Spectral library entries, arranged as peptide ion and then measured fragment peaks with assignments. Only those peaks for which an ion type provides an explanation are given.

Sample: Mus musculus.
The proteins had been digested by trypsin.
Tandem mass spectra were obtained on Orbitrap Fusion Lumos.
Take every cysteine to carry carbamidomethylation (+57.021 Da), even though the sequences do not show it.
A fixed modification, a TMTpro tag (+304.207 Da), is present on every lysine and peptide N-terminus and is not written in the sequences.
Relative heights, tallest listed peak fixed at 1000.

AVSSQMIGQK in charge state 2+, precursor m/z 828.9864
305.215: 372 [cleaved tag];
348.258: 246 [a(1)];
376.253: 1000 [b(1)];
447.324: 117 [a(2)];
451.324: 489 [y(1)];
475.323: 600 [b(2)];
562.356: 371 [b(3)];
579.378: 96 [y(2)];
631.378: 68 [b(4)-H2O];
636.401: 755 [y(3)];
649.386: 255 [b(4)];
749.474: 445 [y(4)];
759.439: 130 [b(5)-H2O];
777.446: 889 [b(5)];
880.520: 327 [y(5)];
908.487: 706 [b(6)];
991.562: 78 [y(6)-NH3];
1021.567: 390 [b(7)];
1078.593: 178 [b(8)];
1095.624: 168 [y(7)];
1182.647: 109 [y(8)]
Estimated confidence: almost certain